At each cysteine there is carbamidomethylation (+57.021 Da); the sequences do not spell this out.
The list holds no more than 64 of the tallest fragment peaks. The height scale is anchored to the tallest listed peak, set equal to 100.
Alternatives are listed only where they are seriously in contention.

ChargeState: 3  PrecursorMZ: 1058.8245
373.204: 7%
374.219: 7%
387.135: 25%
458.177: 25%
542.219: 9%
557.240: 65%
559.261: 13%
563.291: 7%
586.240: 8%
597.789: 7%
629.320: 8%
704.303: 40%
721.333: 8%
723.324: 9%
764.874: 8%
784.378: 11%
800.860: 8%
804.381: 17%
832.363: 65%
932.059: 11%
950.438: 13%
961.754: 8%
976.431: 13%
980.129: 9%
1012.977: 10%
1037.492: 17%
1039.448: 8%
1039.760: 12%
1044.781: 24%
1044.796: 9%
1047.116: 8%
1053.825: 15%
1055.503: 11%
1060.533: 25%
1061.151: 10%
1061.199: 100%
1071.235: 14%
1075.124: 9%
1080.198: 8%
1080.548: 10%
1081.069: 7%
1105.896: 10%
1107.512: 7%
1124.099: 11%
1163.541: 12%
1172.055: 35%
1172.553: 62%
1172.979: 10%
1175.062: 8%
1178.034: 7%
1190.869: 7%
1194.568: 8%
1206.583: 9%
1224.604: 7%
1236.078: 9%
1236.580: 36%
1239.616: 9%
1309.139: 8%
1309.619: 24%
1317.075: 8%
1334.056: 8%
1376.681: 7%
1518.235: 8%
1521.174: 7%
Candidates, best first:
* CPEAVFQPSFLGM[Oxidation]ETAGIHETTYNSIMK (40%)
* CPEAVFQPSFLGMETAGIHETTYNSIM[Oxidation]K (20%)
* none of these (40%)
Too few site-determining ions to place the modification firmly.
Fragment matches, assuming the first:
1172.06: y21^2
1236.08: y22^2
1309.62: y23^2
387.14: b3
458.18: b4
557.24: b5
704.30: b6
832.36: b7
1163.54: b10
1037.49: p-CH4SO^3
1172.55: y21^2 M+1

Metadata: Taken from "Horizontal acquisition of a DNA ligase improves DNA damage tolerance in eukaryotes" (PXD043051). The material is from Adineta vaga. Protease used: trypsin. For these measurements the instrument was timsTOF Pro.